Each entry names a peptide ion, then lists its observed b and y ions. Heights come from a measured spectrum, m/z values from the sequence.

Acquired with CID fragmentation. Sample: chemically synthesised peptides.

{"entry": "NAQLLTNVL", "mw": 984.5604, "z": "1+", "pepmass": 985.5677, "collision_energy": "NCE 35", "mz_array": [314.1459,345.2133,427.2299,446.2609,540.3140,559.3450,641.3617,672.4291,755.4046,800.4876,854.4730,871.5247], "intensity_array": [1,1,2,1,7,2,5,2,6,2,100,1], "label": ["b3","y3","b4","y4","b5","y5","b6","y6","b7","y7","b8","y8"]}

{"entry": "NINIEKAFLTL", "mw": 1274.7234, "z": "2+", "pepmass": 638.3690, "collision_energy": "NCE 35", "mz_array": [228.1343,233.1496,342.1772,346.2336,392.2216,411.2420,455.2613,465.7558,493.3021,522.2979,524.8055,564.3392,572.8217,581.3475,584.3038,692.4341,712.3988,783.4359,821.4767,930.5043,934.5608,1043.5884,1048.6038,1144.6361,1161.6877], "intensity_array": [31,45,22,16,1,1,38,4,13,17,8,52,100,11,26,16,7,24,65,44,25,100,95,6,1], "label": ["b2","y2","b3","y3","b7^2+","y7^2+","b4","b8^2+","y4","b9^2+","y9^2+","y5","b10^2+","y10^2+","b5","y6","b6","b7","y7","b8","y8","b9","y9","b10","y10"]}

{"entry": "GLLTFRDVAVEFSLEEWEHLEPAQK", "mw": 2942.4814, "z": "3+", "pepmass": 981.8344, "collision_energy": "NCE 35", "mz_array": [284.1969,343.1976,346.2085,385.2445,402.2242,411.7271,443.2613,451.7584,487.2769,532.3130,569.2880,572.3038,601.3324,633.8093,674.8666,685.3879,688.4141,698.3306,718.3826,754.8726,774.9247,798.3887,803.4410,822.4468,839.4460,871.9229,902.5094,951.4894,973.5466,985.9783,997.0069,1021.4969,1061.5282,1071.0311,1072.6150,1128.5446,1130.0576,1137.5687,1201.6576,1206.5951,1266.6113,1280.1294,1299.6473,1330.6532,1335.1659,1348.7260,1387.1952,1395.6539,1435.7579,1443.7373,1508.7380,1548.8420,1595.7700,1677.8846,1742.8384,1806.9272,1871.8810,1993.0066], "intensity_array": [2,1,12,7,6,11,100,5,8,5,13,20,11,13,13,27,14,16,17,16,6,12,25,59,11,16,32,75,38,1,5,12,17,15,46,7,78,44,57,4,30,7,23,6,20,23,9,35,10,4,10,15,5,18,5,18,2,2], "label": ["b3","y6^2+","y3","b4","b7^2+","y7^2+","y4","b8^2+","b9^2+","b5","y9^2+","y5","b11^2+","y10^2+","b12^2+","y6","b6","y11^2+","b13^2+","y12^2+","b14^2+","y13^2+","b7","y7","b15^2+","y14^2+","b8","y8","b9","y16^2+","b17^2+","y17^2+","b18^2+","y18^2+","b10","y19^2+","b19^2+","y9","b11","y20^2+","y10","y21^2+","b22^2+","y22^2+","b23^2+","b12","y23^2+","y11","b13","y24^2+","y12","b14","y13","b15","y14","b16","y15","b17"]}

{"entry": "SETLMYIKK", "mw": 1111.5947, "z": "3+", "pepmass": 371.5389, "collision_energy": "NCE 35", "mz_array": [138.1075,147.1128,194.6496,217.0819,275.2078,276.1812,318.1296,341.7014,388.2918,398.2435,431.2137,448.7673,483.7519,513.2886,551.3552,562.2542,682.3956,725.3174,838.4015,896.5274], "intensity_array": [1,1,1,13,1,3,1,3,2,3,1,100,2,3,2,1,2,1,1,1], "label": ["y2^2+","y1","y3^2+","b2","y2","y4^2+","b3","y5^2+","y3","y6^2+","b4","y7^2+","b8^2+","y8^2+","y4","b5","y5","b6","b7","y7"]}